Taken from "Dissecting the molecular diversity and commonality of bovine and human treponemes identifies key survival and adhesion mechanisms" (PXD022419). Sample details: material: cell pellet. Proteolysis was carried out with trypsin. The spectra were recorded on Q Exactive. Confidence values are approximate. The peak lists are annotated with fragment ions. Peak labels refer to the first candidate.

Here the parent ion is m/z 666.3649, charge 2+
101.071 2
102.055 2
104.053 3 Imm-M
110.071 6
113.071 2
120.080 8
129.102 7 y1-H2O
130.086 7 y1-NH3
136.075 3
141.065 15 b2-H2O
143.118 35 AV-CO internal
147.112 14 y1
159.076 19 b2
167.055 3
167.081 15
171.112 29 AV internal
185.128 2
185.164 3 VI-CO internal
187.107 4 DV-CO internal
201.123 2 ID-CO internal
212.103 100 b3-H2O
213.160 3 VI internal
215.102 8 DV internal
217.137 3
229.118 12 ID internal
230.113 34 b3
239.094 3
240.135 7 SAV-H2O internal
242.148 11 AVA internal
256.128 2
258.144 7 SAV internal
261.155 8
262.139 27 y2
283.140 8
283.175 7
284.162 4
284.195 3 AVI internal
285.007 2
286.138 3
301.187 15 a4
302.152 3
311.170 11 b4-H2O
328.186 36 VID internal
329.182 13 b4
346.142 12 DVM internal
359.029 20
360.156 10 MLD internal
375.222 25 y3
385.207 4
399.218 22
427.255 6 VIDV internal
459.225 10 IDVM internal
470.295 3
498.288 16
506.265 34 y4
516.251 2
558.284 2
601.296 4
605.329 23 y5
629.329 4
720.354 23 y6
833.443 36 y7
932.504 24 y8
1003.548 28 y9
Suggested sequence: ASAVAVIDVMLDK
Estimated probability: 99%
PTMs: none
Calculated mass: 1330.7166 Da
Matched intensity: 80%
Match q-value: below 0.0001
Protein match: BIG2 domain-containing protein (HMPREF9195_01118, A0AA87TEW6)
Residues: 214-226